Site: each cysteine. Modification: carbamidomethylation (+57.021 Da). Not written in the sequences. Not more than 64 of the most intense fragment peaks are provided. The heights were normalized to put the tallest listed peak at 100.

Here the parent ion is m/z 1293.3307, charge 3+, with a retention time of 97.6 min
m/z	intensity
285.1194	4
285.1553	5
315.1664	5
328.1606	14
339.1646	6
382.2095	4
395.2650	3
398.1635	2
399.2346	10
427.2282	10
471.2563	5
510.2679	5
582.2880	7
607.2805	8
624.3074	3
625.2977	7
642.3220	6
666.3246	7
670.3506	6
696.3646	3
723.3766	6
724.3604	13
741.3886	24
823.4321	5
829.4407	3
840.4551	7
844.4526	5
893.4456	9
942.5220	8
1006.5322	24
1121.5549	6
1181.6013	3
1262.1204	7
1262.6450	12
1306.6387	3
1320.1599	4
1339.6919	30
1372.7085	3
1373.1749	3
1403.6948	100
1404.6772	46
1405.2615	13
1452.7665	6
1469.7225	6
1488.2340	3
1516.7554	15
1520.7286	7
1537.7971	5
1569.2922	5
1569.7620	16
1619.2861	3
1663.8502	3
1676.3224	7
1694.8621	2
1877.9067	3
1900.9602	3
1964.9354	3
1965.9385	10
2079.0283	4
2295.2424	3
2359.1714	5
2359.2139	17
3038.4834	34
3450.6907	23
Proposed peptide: AAQGVTNVVTEGIDYPALLSTNFLPGGADLGGISEM[Oxidation]KR, 90%
PTMs: oxidation on M36
Chemical formula: C169H273N45O57S
Calculated mass: 3876.9568 Da
Bonds covered: 15 of 37
Organism: Sordaria macrospora
Measured neutral mass: 3876.970 Da
Matched peaks:
| m/z | ion |
|---|---|
| 285.16 | int QGV |
| 315.17 | int VTN |
| 328.16 | b4 |
| 395.27 | int PALL |
| 398.16 | int PGGAD |
| 399.23 | a5 |
| 427.23 | b5 |
| 510.27 | b6-H2O |
| 624.31 | b7-H2O |
| 625.30 | b7-NH3 |
| 642.32 | b7 |
| 666.32 | y5 |
| 723.38 | b8-H2O |
| 724.36 | b8-NH3 |
| 741.39 | b8 |
| 823.43 | b9-NH3 |
| 840.46 | b9 |
| 893.45 | y8 |
| 1006.53 | y9 |
| 1121.55 | y10 |
| 1306.64 | y13 |
| 1339.69 | y14-CH4SO |
| 1403.69 | y14 |
| 1516.76 | y15 |
| 1569.29 | y30++ |
| 1663.85 | y16 |
| 1965.94 | y19 |
| 2079.03 | y20 |
| 3038.48 | y29 |

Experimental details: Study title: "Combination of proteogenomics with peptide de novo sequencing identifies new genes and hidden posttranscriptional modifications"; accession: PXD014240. The sample material stems from Sordaria macrospora. Conditions of this sample: strain: R19027 (wild type); genotype: wild type; genome: PRJNA391581; material: mycelium; time: 7 days; medium: BMM liquid medium; method: trypsin digestion, pH 8. Cleavage enzyme: trypsin.